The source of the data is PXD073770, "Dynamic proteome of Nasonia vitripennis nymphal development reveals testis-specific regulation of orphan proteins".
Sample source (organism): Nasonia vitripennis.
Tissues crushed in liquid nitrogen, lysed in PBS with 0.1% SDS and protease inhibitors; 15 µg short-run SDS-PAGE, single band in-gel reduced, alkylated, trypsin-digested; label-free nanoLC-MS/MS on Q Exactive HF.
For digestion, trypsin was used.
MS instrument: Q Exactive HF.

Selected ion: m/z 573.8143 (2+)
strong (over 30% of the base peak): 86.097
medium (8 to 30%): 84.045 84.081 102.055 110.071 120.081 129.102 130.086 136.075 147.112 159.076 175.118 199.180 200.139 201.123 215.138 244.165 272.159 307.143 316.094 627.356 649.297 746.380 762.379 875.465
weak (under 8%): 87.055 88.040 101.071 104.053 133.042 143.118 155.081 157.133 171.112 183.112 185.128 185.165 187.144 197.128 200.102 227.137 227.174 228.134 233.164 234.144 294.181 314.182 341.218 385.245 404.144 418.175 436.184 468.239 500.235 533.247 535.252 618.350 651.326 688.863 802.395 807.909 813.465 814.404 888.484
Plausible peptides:
* TGILINVEC(cam)K, 0.99
Modified residues: carbamidomethylation on C9; Formula: C49H87N13O16S; Precursor mass error: +2.3 ppm; Share of listed intensity explained: 60%; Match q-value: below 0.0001; Protein match: Sodium/potassium-transporting ATPase subunit beta-2 (100120574, A0A7M7G5J6); Protein positions: 290-299; Precursor neutral mass: 1145.614 Da
Fragment ions: 84.045 = E-18 immonium, 84.081 = K-17 immonium, 86.097 = L/I immonium, 87.055 = N immonium, 102.055 = E immonium, 129.102 = y1-18, 130.086 = y1-17, 133.042 = C(cam) immonium, 143.118 = int(GI-28), 147.112 = y1, 159.076 = b2, 171.112 = int(GI), 199.180 = int(IL-28), 200.139 = int(IN-28), 227.174 = int(IL), 228.134 = int(IN), 244.165 = a3, 272.159 = b3, 307.143 = y2, 341.218 = int(LIN), 385.245 = b4, 418.175 = y3-18, 436.184 = y3, 535.252 = y4, 649.297 = y5, 762.379 = y6, 875.465 = y7